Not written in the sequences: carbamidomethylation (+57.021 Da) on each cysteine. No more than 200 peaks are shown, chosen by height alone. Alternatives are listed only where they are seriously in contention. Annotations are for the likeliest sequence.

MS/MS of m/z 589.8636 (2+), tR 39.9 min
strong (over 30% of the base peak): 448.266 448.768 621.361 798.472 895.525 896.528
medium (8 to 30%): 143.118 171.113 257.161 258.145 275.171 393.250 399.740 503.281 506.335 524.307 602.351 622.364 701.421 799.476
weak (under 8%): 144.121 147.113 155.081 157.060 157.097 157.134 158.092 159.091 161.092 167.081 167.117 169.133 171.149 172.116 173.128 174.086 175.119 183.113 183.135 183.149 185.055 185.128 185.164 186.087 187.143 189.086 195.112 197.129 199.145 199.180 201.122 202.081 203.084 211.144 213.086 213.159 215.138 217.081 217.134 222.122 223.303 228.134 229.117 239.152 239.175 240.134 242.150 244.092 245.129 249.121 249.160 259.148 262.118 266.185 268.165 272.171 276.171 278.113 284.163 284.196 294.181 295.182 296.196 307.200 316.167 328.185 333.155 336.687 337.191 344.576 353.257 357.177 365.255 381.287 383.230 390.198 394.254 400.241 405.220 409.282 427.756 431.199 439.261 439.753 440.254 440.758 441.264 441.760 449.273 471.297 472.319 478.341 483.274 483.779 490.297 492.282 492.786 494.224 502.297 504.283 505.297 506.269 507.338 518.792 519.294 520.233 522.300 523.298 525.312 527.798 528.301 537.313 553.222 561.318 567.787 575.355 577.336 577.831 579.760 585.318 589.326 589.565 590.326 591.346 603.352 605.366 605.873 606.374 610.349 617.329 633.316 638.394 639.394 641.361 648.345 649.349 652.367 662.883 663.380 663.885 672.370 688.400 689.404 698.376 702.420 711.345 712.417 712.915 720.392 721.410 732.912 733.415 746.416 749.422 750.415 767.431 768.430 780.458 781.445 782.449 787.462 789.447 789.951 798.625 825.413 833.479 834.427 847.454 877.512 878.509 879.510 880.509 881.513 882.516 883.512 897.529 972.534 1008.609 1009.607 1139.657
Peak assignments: 147.113 = y1 +K | 275.171 = y2 +Q | 390.198 = y3 +D | 503.281 = y4 +L | 602.351 = y5 +V | 701.421 = y6 +V | 798.472 = y7 +P | 399.740 = y7^2 | 895.525 = y8 +P | 448.266 = y8^2 | 1008.609 = y9 +L | 171.113 = b2 +GL | 284.196 = b3 +L | 257.161 = y2-18 | 258.145 = y2-17 | 780.458 = y7-18 | 781.445 = y7-17 | 877.512 = y8-18 | 439.261 = y8-18^2 | 439.753 = y8-17^2 | 266.185 = b3-18 | 143.118 = a2 | 167.117 = int(PP-28) | 169.133 = int(PV-28) | 171.149 = int(VV-28) | 183.149 = int(LP-28) | 185.164 = int(VL-28) | 195.112 = int(PP) | 197.129 = int(PV) | 199.145 = int(VV) | 201.122 = int(LD-28) | 211.144 = int(LP) | 213.159 = int(VL) | 229.117 = int(LD) | 244.092 = int(DQ) | 294.181 = int(PPV) | 296.196 = int(PVV) | 328.185 = int(VLD) | 357.177 = int(LDQ) | 393.250 = int(PPVV) | 409.282 = int(PVVL) | 506.335 = int(PPVVL) | 524.307 = int(PVVLD) | 621.361 = int(PPVVLD) | 652.367 = int(PVVLDQ) | 144.121 = a2 13C | 172.116 = b2 13C | 259.148 = y2-17 13C | 295.182 = int(PPV) 13C | 394.254 = int(PPVV) 13C | 400.241 = y7^2 13C | 440.254 = y8-17^2 13C | 440.758 = y8-17^2 13C2 | 441.264 = y8-17^2 13C3 | 448.768 = y8^2 13C | 449.273 = y8^2 13C2 | 504.283 = y4 13C | 507.338 = int(PPVVL) 13C | 525.312 = int(PVVLD) 13C | 603.352 = y5 13C | 622.364 = int(PPVVLD) 13C | 702.420 = y6 13C | 782.449 = y7-17 13C | 799.476 = y7 13C | 878.509 = y8-18 13C | 879.510 = y8-18 13C2 | 896.528 = y8 13C | 897.529 = y8 13C2 | 1009.607 = y9 13C
Likeliest peptide: GLLPPVVLDQK [99%]
Modified residues: none
Elemental formula: C55H95N13O15
Precursor error: +4.7 ppm
Matched intensity: 80%

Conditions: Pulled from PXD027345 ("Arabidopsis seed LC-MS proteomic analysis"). This sample is of Arabidopsis thaliana origin. Sample details: strain: Columbia-0; material: germinating seeds; genotype: wild type; extract: total protein, chloroform/methanol precipitation, tryptic digest. Digestion of the proteins employed trypsin. Spectra from Q Exactive HF, fragmentation method HCD.